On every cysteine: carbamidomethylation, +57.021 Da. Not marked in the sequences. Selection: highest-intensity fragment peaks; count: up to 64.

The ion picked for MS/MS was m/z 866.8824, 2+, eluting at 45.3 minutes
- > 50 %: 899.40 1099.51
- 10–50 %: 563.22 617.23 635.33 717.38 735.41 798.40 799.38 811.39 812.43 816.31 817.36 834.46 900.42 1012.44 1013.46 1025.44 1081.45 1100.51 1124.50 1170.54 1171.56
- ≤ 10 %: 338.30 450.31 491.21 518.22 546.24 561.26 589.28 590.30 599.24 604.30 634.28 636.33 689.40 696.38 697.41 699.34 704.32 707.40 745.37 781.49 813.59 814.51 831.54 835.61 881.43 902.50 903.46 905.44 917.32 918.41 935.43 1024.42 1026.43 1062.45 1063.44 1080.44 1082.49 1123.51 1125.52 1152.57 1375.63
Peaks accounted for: 635.33 = y(6), 798.40 = y(7), 899.40 = y(8), 1012.44 = y(9), 1099.51 = y(10), 1170.54 = y(11), 831.54 = y(15)++, 563.22 = b(5), 634.28 = b(6), 834.46 = b(8), 935.43 = b(9), 561.26 = y(5)-NH3, 881.43 = y(8)-H2O, 1152.57 = y(11)-H2O, 546.24 = b(5)-NH3, 617.23 = b(6)-NH3, 704.32 = b(7)-NH3, 816.31 = b(8)-H2O, 817.36 = b(8)-NH3, 917.32 = b(9)-H2O, 1080.44 = b(10)-H2O, 1081.45 = b(10)-NH3, 636.33 = y(6) isotope, 799.38 = y(7) isotope, 835.61 = b(8) isotope, 900.42 = y(8) isotope, 1013.46 = y(9) isotope, 1100.51 = y(10) isotope, 1171.56 = y(11) isotope
Match: ADDNFASLTYGQTSDK, 99%
Monoisotopic mass: 1731.7588 Da
Error: -4.9 ppm
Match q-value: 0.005
Protein match: Outer membrane protein H1 (oprH, Q88NM2)
Termini: one end was not made by the enzyme
Residues the ladder does not order: D2-F5, G11-K16

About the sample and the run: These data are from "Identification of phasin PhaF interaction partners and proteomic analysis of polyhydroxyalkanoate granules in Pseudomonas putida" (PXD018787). Material from Pseudomonas putida KT2440 was analysed. Recorded for this sample: strain: KT2440; material: PHA granules; medium: M63 nitrogen-limited minimal medium with 15 mM sodium octanoate; time: 24 hours; extract: sucrose gradient granule isolation. Proteins were cut into peptides with trypsin. Instrument: LTQ Orbitrap Velos (fragmentation by CID). The fragment scans are low resolution (about ±0.5 m/z).